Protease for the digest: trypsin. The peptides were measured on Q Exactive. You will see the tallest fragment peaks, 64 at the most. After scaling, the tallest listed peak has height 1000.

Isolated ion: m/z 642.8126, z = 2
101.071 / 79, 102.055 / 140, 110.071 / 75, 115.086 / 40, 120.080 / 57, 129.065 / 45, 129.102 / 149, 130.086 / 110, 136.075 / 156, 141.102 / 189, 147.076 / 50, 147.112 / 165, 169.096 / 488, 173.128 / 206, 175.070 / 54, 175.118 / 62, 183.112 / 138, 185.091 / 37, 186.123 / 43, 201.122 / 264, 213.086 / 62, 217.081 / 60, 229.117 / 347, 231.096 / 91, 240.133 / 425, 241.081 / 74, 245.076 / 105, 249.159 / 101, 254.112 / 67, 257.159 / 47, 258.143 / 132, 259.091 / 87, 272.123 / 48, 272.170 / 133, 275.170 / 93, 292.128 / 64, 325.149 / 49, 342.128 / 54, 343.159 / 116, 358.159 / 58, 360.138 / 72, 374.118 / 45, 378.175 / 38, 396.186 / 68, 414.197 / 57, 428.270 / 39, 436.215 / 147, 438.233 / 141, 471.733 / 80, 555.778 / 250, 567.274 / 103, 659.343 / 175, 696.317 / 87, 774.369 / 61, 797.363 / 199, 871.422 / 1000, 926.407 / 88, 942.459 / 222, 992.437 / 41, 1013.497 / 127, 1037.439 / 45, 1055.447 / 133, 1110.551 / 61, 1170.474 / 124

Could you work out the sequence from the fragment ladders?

Precursor at m/z 642.8126 and 2+, hence neutral mass 1283.611 Da.

The y ladder begins at 19.018 (water plus a proton) and is read from the C-terminus:
y1 175.118: +156.100 = R
y2 272.170: +97.052 = P
y 659.343: +387.173 = a stretch of undetermined residues
y 774.369: +115.026 = D
y 871.422: +97.053 = P
y 942.459: +71.037 = A
y 1013.497: +71.038 = A
y 1110.551: +97.054 = P
Remainder from the last y ion to MH+: 174.07 = a gap consistent with S + S

b series, N-terminal residue first, counted from a proton (1.007):
b2 175.070: +174.063 = a gap consistent with S + S
b3 272.123: +97.053 = P
b4 343.159: +71.036 = A
b5 414.197: +71.038 = A

The steps fix <174.063>PAAPD<387.173>PR, where a mass stands for residues that they leave open.

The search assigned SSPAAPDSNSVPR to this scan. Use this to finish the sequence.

SS weighs 174.064, for the gap of 174.063.
SNSV weighs 387.175, for the gap of 387.173.
Calculated mass 1283.611 Da; observed 1283.611 Da.

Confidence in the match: almost certain, 99%
Assigned peaks: 147.076: a2; 175.070: b2; 175.118: y1; 240.133: internal PAA; 254.112: b3-H2O; 272.123: b3; 272.170: y2; 325.149: b4-H2O; 343.159: b4; 396.186: b5-H2O; 414.197: b5; 436.215: y8^2; 471.733: y9^2; 555.778: y11^2; 659.343: y6; 774.369: y7; 871.422: y8; 942.459: y9; 1013.497: y10; 1110.551: y11